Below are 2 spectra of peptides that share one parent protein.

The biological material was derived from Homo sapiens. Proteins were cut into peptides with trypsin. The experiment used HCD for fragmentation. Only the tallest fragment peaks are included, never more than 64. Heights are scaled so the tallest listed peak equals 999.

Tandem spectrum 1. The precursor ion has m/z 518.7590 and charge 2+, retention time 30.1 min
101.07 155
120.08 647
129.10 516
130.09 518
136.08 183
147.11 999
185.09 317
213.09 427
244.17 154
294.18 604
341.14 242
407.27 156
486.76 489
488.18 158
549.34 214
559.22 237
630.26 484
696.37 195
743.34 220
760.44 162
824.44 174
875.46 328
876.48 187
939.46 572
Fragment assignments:
mz,ion
147.11,y1
294.18,y2
407.27,y3
549.34,y5
696.37,y6
824.44,y7
939.46,y8
213.09,b2
341.14,b3
488.18,b4
559.22,b5
630.26,b6
743.34,b7
129.10,y1-H2O
130.09,y1-NH3
760.44,y7-CH4SO
185.09,a2
486.76,prec-CH4SO 2+
101.07,Q immonium
120.08,F immonium
Proposed sequence: PDQM(+15.99)AALFK
Assignment confidence: 99%

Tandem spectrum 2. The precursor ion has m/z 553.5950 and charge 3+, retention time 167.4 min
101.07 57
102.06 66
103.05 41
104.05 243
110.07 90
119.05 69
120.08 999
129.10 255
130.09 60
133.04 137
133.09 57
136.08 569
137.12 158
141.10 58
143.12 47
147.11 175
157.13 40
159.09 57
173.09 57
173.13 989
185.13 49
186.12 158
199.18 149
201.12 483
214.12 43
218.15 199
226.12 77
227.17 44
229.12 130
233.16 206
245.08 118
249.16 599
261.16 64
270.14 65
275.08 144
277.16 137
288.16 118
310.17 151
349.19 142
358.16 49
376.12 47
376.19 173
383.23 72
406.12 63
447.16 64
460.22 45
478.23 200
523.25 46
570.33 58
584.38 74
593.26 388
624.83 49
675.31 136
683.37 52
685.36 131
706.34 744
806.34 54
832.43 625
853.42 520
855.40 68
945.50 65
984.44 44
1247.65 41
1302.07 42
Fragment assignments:
mz,ion
147.11,y1
218.15,y2
349.19,y3
478.23,y4
593.26,y5
706.34,y6
853.42,y7
984.44,y8
201.12,b2
288.16,b3
675.31,b6
806.34,b7
129.10,y1-H2O
130.09,y1-NH3
460.22,y4-H2O
270.14,b3-H2O
383.23,b4-H2O
173.13,a2
229.12,int(LD)
233.16,int(FL-CO)
245.08,int(DE)
261.16,int(FL)
275.08,int(C(+57.02)N)
358.16,int(LDE)
376.12,int(DEM)
376.19,int(FLD)
406.12,int(C(+57.02)NM)
447.16,int(DEMA)
102.06,E immonium
104.05,M immonium
120.08,F immonium
133.04,C(cam) immonium
Proposed sequence: SLSLC(+57.02)NMFLDEMAK
Assignment confidence: 99%

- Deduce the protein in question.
  Nck-associated protein 1 (NCKAP1, Q9Y2A7).

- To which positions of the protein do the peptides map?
  SLSLCNMFLDEMAK (595-608), PDQMAALFK (887-895).

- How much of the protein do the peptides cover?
  23/1128 residues (2%).